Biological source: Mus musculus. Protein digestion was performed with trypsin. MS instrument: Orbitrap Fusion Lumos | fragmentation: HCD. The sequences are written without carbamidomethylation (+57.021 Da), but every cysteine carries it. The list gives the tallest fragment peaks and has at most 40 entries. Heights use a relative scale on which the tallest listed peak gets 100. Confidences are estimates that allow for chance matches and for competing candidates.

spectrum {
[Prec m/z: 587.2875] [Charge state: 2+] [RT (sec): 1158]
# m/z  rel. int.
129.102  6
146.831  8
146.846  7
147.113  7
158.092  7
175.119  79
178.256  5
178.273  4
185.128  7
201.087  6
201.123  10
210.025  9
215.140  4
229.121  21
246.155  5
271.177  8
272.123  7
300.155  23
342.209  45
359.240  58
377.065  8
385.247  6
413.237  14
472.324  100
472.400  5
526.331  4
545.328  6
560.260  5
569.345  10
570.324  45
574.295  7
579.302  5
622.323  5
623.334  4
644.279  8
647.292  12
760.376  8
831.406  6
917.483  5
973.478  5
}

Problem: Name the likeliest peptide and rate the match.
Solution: AEAAALSPQCR (prob. 99%)

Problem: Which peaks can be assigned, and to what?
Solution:
158.092: y1-NH3
175.119: y1
201.087: b2
272.123: b3
560.260: y4
647.292: y5
760.376: y6
831.406: y7
973.478: y9

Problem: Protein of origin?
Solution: Epithelial splicing regulatory protein 2 (Esrp2, Q8K0G8), residues 77 to 87.

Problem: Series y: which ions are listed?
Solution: y1, y4, y5, y6, y7 and y9.

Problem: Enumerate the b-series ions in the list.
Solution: b2 and b3.